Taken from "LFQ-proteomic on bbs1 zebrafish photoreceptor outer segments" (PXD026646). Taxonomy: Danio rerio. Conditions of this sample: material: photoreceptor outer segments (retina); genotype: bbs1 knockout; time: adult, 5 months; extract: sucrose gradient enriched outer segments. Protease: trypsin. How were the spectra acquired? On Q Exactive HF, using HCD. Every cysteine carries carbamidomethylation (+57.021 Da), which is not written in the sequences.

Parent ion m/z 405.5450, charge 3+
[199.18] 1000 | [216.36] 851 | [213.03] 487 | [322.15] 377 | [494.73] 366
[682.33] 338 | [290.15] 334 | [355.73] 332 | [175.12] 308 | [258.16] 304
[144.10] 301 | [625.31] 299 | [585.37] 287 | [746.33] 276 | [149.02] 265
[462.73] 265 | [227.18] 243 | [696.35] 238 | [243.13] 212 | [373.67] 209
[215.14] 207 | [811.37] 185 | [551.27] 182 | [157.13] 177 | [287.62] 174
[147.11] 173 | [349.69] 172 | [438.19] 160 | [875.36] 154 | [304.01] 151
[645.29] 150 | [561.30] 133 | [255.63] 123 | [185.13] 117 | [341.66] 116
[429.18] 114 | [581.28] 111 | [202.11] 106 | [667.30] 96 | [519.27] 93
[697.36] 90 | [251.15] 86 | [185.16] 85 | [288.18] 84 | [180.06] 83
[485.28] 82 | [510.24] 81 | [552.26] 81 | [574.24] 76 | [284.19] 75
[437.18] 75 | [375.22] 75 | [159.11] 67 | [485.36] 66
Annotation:
- 199.18: a2
- 322.15: y2
- 494.73: y8²⁺
- 682.33: y6-CH4SO
- 175.12: y1
- 258.16: y2-CH4SO
- 746.33: y6
- 462.73: y8-CH4SO²⁺
- 227.18: b2
- 373.67: y6²⁺
- 811.37: y7-CH4SO
- 551.27: y9²⁺
- 287.62: y4²⁺
- 438.19: y7²⁺
- 255.63: y4-CH4SO²⁺
- 341.66: y6-CH4SO²⁺
- 429.18: y7-H2O²⁺
- 581.28: y5-CH4SO
- 519.27: y9-CH4SO²⁺
- 510.24: y4-CH4SO
- 574.24: y4
- 437.18: y3
Peptide call: LLLETAHDM[+15.9949]R (prob. 0.99)
Molecular formula: C51H87N15O17S | Calculated monoisotopic mass: 1213.6125 Da | Mass error: +0.5 ppm | Matched intensity: 46% | Bond coverage: 8 of 9 | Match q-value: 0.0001 | Observed mass: 1213.613 Da